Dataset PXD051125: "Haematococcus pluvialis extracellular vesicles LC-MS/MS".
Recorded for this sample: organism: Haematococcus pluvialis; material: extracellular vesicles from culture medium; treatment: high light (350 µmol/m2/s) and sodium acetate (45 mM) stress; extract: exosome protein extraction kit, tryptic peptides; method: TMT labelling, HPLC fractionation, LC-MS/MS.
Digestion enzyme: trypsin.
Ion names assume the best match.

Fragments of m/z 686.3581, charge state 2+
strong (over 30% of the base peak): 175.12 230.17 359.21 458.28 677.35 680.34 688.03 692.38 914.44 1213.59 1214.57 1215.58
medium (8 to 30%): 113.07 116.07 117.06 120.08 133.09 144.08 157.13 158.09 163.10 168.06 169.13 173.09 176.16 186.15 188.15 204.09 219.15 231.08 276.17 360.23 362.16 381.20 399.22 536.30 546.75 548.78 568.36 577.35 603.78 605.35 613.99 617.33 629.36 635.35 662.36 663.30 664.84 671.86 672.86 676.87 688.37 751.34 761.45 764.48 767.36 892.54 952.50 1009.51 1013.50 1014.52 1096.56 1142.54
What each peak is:
ion	m/z
imm F	120.08
y(1)-NH3	158.09
y(1)	175.12
cleaved tag	230.17
y(2)	276.17
b(1)	359.21
b(2)	458.28
a(3)	577.35
b(3)	605.35
y(6)-NH3	663.30
p-H2O²⁺	677.35
y(6)	680.34
b(4)	692.38
y(7)	767.36
y(8)	914.44
b(6)	952.50
b(7)	1009.51
y(9)	1013.50
b(8)	1096.56
Proposed peptide: (tmt)-EVFSPYGSTR [0.99]
Chemical formula: C59[13C]4H95N14[15N]O19
Calculated mass: 1370.7033 Da
Error: -1.2 ppm
Share of listed intensity explained: 47%
Bonds covered: 8 of 9
Precursor neutral mass: 1370.702 Da